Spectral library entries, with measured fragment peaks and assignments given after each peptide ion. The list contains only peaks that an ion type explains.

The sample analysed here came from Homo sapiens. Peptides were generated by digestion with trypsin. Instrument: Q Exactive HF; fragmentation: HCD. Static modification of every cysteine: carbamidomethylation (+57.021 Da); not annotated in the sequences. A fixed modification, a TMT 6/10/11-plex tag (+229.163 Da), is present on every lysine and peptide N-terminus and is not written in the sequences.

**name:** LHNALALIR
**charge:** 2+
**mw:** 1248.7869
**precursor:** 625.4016
110.072|45.92(imm(H)) 158.093|8.30(y1-17) 175.119|37.10(y1) 230.170|100.00(whole tag) 271.176|7.03(y2-17)
315.259|15.80(a1) 323.146|5.98(internal HNA) 333.200|51.88(b4^2) 343.254|14.57(b1) 370.209|5.20(internal NALA)
389.742|12.81(b5^2) 425.261|9.71(b6^2) 436.230|5.51(internal HNAL) 472.324|4.39(y4) 480.313|12.37(b2)
594.356|11.13(b3) 637.399|4.55(a4) 656.445|8.97(y6) 665.393|16.59(b4) 750.481|4.44(a5)
770.488|14.15(y7) 778.477|14.78(b5) 849.515|14.79(b6) 907.547|20.29(y8) 962.599|4.26(b7)
//
Confidence: 99%

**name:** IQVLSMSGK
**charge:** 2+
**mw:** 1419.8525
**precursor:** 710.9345
200.139|4.37(internal QV-28) 228.134|3.43(internal QV) 230.170|100.00(whole tag) 315.259|23.00(a1) 341.219|2.33(internal QVL)
343.254|29.27(b1) 376.276|11.08(y1) 433.297|13.79(y2) 443.318|4.90(a2) 471.313|45.42(b2)
520.330|16.70(y3) 542.387|9.36(a3) 570.382|23.77(b3) 651.370|9.63(y4) 683.465|12.75(b4)
720.393|2.15(y5-18) 738.402|20.63(y5) 752.487|4.67(b5-18) 770.498|10.36(b5) 851.486|16.35(y6)
883.526|3.00(b6-18) 901.541|2.33(b6) 950.554|8.48(y7) 988.571|2.52(b7) 1061.588|2.79(y8-17)
1078.614|7.78(y8)
//
Confidence: 99%

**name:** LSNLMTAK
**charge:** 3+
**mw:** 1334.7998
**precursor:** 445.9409
230.170|47.07(whole tag) 315.259|10.58(a1) 343.254|22.27(b1) 376.276|42.21(y1) 402.291|3.42(a2)
412.276|6.87(b2-18) 430.286|29.98(b2) 516.334|26.68(a3) 526.319|10.78(b3-18) 530.350|3.09(y3-18)
544.329|100.00(b3) 548.361|42.14(y3) 629.418|26.00(a4) 657.413|27.88(b4) 661.390|6.19(y4-18)
679.401|4.40(y4) 788.455|1.97(b5)
//
Confidence: 99%

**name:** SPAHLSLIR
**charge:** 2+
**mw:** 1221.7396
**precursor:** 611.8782
110.072|100.00(imm(H)) 141.102|4.98(internal PA-28) 158.093|6.01(y1-17) 169.097|6.63(internal PA) 175.119|45.50(y1)
201.123|5.50(internal LS) 209.103|4.64(internal AH) 223.155|4.78(internal HL-28) 230.170|78.32(whole tag) 251.150|10.32(internal HL)
271.176|8.34(y2-17) 288.203|6.86(y2) 289.207|24.60(a1) 306.156|12.98(internal PAH) 311.679|42.63(b4^2)
317.202|27.15(b1) 368.221|9.55(b5^2) 401.287|4.44(y3) 402.732|34.49(b6-18^2) 411.737|25.14(b6^2)
419.240|7.82(internal PAHL) 457.297|7.07(a3) 459.274|7.74(b7-18^2) 485.292|41.69(b3) 488.319|11.25(y4)
506.272|7.59(internal PAHLS) 594.356|10.00(a4) 601.404|12.61(y5) 619.356|5.23(internal PAHLSL) 622.351|22.47(b4)
735.435|5.97(b5) 738.462|7.10(y6) 804.456|4.65(b6-18) 809.498|5.41(y7) 822.467|8.42(b6)
906.552|41.80(y8)
//
Confidence: 99%